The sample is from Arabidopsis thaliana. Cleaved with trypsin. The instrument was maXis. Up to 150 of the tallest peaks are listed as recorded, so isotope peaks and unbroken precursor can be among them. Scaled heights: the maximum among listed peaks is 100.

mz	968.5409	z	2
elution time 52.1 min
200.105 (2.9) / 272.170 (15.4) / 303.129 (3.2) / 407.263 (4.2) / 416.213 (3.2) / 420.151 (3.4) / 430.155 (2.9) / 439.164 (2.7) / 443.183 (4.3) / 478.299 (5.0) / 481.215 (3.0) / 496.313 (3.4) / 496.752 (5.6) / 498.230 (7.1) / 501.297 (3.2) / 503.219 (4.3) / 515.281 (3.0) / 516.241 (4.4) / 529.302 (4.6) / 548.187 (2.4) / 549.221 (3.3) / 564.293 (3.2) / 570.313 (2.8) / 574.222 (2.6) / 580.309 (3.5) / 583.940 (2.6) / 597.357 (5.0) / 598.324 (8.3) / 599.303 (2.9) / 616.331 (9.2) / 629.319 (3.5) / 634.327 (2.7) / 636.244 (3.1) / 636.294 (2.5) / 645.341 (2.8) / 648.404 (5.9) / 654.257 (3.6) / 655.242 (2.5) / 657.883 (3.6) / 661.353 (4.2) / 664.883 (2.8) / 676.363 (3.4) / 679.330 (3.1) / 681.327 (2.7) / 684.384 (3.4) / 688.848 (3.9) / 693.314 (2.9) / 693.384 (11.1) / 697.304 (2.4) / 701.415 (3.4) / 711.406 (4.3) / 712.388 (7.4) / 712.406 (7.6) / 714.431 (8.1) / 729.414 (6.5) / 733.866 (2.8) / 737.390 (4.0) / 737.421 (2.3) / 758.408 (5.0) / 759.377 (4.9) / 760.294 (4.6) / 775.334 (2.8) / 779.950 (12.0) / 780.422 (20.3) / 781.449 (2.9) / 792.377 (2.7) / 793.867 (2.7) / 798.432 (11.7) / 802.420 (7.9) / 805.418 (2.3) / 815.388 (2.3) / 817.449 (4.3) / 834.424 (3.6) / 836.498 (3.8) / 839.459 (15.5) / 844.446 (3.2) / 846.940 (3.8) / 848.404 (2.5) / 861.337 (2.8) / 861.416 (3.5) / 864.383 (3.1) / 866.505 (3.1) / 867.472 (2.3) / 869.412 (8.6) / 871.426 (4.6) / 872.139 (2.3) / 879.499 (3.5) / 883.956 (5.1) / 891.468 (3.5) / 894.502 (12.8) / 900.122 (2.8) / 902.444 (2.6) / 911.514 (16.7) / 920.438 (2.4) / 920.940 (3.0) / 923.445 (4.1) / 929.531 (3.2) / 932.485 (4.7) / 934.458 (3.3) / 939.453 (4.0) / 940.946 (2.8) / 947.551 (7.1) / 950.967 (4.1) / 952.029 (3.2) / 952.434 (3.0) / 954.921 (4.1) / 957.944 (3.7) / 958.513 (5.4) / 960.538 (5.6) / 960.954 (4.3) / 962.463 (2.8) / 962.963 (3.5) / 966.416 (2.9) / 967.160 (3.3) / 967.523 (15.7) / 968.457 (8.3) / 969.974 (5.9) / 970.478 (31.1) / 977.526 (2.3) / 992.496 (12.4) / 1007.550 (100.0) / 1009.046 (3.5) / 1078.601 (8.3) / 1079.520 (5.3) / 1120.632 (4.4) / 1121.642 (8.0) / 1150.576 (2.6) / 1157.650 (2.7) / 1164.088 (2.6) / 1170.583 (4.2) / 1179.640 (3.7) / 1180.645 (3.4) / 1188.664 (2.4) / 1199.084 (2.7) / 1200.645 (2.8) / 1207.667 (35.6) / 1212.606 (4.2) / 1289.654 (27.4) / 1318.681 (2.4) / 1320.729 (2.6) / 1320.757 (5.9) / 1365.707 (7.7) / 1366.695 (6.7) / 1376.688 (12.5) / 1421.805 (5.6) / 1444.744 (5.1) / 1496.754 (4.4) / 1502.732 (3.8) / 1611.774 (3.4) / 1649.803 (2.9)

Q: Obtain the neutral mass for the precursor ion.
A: The value is 1935.067 Da, the product of (m/z − 1.00728) and 2.

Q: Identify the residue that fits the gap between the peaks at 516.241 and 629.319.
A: The spacing comes out at 113.078. That corresponds to leucine or isoleucine (L/I), residue mass 113.084.

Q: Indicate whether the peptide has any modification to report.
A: No modification to report.

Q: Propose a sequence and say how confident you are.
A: {"SLLSNTISLPAPLIEDPR": "almost certain"}

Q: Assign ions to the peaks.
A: 272.170 = y2 | 516.241 = y4 | 629.319 = y5 | 839.459 = y7 | 1007.550 = y9 | 1120.632 = y10 | 1207.667 = y11 | 1320.757 = y12 | 1421.805 = y13 | 711.406 = y13^2 | 515.281 = b5 | 616.331 = b6 | 729.414 = b7 | 929.531 = b9 | 498.230 = y4-18 | 598.324 = b6-18 | 599.303 = b6-17 | 712.388 = b7-17 | 798.432 = b8-18 | 911.514 = b9-18 | 701.415 = a7 | 303.129 = SNT internal | 416.213 = LSNT internal

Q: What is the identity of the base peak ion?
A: The signal at m/z 1007.550 is annotated y9: the last 9 residues (PAPLIEDPR), charge 1+.

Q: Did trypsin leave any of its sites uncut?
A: It has none.